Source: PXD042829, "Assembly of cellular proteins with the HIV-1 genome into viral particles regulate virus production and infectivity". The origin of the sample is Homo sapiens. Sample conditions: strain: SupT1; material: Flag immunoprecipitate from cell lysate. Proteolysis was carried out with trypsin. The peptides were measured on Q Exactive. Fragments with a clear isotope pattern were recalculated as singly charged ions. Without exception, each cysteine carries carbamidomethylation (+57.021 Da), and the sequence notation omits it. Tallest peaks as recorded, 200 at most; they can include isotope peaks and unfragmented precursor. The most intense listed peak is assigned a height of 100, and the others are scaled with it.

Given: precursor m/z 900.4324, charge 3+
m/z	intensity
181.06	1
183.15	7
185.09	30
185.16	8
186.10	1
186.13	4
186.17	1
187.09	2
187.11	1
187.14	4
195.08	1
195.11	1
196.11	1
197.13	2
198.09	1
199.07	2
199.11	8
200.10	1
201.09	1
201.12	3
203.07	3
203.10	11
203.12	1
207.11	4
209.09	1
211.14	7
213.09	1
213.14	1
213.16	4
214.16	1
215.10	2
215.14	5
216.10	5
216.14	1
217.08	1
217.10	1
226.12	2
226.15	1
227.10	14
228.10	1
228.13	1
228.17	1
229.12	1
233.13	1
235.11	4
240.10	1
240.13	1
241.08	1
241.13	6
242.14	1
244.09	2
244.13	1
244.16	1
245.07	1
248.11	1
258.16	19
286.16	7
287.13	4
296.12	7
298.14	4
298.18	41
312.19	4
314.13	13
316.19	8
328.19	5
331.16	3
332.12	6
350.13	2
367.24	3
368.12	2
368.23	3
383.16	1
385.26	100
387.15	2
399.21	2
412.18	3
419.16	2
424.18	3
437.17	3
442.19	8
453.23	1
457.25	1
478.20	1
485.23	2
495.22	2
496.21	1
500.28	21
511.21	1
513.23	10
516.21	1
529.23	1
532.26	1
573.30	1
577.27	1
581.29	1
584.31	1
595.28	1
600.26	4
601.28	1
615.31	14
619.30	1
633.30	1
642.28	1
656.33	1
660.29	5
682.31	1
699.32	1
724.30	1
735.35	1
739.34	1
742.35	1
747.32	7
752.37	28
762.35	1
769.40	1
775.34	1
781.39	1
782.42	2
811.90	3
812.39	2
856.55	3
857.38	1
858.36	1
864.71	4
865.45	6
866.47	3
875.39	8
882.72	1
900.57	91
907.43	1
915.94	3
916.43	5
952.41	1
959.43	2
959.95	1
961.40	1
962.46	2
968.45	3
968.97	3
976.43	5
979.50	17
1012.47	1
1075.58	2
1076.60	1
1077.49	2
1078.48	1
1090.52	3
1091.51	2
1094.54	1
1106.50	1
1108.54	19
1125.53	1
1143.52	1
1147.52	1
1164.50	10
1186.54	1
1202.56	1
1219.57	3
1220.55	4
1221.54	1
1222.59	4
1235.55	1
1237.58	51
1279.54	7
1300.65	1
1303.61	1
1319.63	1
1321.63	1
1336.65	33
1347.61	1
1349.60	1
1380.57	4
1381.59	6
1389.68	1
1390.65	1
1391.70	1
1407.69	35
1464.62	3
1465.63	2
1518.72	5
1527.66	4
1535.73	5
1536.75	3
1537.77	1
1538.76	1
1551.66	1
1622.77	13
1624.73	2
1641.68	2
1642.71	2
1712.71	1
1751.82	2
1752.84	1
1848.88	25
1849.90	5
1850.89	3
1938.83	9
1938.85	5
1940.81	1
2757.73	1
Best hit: TTLVDSFSPESQAVEENIHDDPIR, near certain, 99%
PTMs: none
Elemental formula: C115H179N31O44
Mass error: +1.2 ppm
Intensity explained: 65%
Bond coverage: 17 of 23
Protein match: T-cell receptor-associated transmembrane adapter 1 (TRAT1, Q6PIZ9)
Residues: 150-173
Order taken from the database: V4-F7, P22-R24
Ion assignments:
385.26	y3
1237.58	y10
298.18	b3-H2O
1407.69	y12
1336.65	y11
185.09	b2-H2O
752.37	y6
1848.88	y16
500.28	y4
1108.54	y9
979.50	y8
227.10	int. PE
615.31	y5
1622.77	y14
314.13	int. SPE
203.10	b2
513.23	int. PESQA
316.19	b3
185.16	int. LV-CO
442.19	int. PESQ
199.11	int. PE-CO
183.15	int. PI-CO
211.14	int. PI
296.12	int. SPE-H2O
332.12	int. DSF-H2O
865.45	y7
215.14	int. TL
1535.73	y13
216.10	int. SQ
916.43	y16-NH3++
1518.72	y13-NH3
328.19	int. LVD
235.11	int. SF
187.14	int. TL-CO
207.11	int. SF-CO
213.16	int. LV
1220.55	y10-NH3
968.45	y17++
1219.57	y10-H2O
915.94	y16-H2O++
201.12	int. VE-CO
1090.52	y9-H2O
811.90	y14++
203.07	int. DS
368.23	y3-NH3
367.24	y3-H2O
437.17	int. DSFS
350.13	int. DSF
244.09	int. EN
199.07	int. ES-H2O
215.10	int. VD
1751.82	y15
197.13	int. TL-H2O
368.12	int. HDD
1091.51	y9-NH3
962.46	y8-NH3
217.08	int. ES
186.10	b2-H2O M+1
1752.84	y15 M+1
228.10	int. PE M+1
213.09	int. DP
229.12	int. VE
187.11	int. VD-CO
1390.65	y12-NH3
217.10	int. SF-H2O
959.95	y17-NH3++
198.09	int. SQ-H2O
209.09	int. PE-H2O
228.13	int. NI
1319.63	y11-NH3
619.30	y10++
200.10	int. QA
186.17	int. LV-CO M+1
216.14	int. TL M+1
1389.68	y12-H2O
214.16	int. LV M+1